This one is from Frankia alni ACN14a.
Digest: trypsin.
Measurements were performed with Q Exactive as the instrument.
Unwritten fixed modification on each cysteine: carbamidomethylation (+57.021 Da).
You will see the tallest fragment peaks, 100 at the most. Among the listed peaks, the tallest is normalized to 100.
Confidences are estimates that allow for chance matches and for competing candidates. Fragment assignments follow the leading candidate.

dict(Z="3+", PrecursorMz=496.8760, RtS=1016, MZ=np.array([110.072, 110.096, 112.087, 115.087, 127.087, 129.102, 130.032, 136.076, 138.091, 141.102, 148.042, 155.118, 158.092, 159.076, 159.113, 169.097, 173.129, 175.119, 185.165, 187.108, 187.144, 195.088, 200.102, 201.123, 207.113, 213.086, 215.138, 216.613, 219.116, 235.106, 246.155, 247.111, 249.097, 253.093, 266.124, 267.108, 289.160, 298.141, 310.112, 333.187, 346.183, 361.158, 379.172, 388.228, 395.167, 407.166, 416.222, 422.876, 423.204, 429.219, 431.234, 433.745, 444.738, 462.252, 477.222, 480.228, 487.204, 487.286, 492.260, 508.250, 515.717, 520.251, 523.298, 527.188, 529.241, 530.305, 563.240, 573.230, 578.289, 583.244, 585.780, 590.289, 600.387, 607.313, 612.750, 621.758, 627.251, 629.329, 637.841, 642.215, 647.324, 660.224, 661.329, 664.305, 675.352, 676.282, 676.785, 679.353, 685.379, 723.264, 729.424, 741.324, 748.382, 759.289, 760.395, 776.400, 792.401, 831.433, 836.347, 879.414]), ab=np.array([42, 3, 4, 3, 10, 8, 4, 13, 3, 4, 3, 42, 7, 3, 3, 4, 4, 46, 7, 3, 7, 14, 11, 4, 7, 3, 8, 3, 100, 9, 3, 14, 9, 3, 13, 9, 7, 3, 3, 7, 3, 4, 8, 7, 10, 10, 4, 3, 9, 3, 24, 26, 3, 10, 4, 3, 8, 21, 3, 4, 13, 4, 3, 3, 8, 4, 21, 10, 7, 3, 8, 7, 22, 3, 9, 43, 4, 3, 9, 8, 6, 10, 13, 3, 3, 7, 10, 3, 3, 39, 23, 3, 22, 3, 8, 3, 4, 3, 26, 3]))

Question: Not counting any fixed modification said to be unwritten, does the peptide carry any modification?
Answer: Yes, modified as follows: oxidation on M1.

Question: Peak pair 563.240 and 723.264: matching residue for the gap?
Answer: The two peaks differ by 160.024; this matches cysteine (C) with carbamidomethylation, residue mass 160.031.

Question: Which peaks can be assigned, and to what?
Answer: y(1)+ at 175.119 | y(2)+ at 289.160 | y(3)+ at 346.183 | y(5)+ at 563.240 | y(6)+ at 723.264 | y(7)+ at 836.347 | y(8)++ at 487.204 | y(9)++ at 515.717 | y(10)++ at 573.230 | y(11)++ at 621.758 | b(2)+ at 247.111 | y(1)-NH3+ at 158.092 | y(11)-H2O++ at 612.750 | a(2)+ at 219.116 | int(DGH) at 310.112 | int(PDGH) at 407.166 | int(PDGHL) at 520.251 | imm H at 110.072 | imm R-NH3 at 112.087

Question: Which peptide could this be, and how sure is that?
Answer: M[+15.9949]VPDGHLCGCGNR
Chance of being right: 99%
Likely interfering peptide: AGHELVVGGR (2+, m/z 497.77): b(3)+ at 266.124 | y(4)+ at 388.228 | b(4)+ at 395.167 | b(5)+ at 508.250 | y(7)+ at 729.424